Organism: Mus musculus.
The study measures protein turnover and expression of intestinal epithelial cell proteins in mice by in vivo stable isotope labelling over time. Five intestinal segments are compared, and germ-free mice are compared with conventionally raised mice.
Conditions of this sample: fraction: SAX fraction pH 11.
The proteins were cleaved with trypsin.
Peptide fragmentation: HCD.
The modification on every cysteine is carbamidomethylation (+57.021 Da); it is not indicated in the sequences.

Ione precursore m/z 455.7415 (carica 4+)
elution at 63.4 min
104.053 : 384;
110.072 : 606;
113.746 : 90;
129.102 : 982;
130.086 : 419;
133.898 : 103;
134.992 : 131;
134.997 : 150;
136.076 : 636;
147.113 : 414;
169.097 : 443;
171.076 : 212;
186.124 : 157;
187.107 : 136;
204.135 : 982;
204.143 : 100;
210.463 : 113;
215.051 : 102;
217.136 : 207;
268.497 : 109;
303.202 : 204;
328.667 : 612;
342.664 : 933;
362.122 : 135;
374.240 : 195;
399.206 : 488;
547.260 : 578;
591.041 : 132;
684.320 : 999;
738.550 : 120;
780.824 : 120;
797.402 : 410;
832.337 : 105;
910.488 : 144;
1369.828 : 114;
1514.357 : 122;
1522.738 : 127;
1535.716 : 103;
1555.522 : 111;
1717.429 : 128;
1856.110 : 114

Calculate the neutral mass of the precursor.
A neutral mass of 1818.937 Da follows from (m/z − 1.00728) × 4.

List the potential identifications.
QRFDHILYTGNTAVGK (confidence 99%)

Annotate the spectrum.
110.072: Imm-H, 129.102: y1-H2O, 130.086: y1-NH3, 136.076: Imm-Y, 147.113: y1, 186.124: y2-H2O, 187.107: y2-NH3, 204.135: y2, 303.202: y3, 342.664: b5²⁺, 374.240: y4, 399.206: b6²⁺, 547.260: b4, 684.320: b5, 797.402: b6, 910.488: b7

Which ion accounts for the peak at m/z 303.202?
m/z 303.202 represents y3, namely the last 3 residues (VGK), charge 1+.

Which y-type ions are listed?
y1, y2, y3 and y4.

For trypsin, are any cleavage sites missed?
1 found, after R2.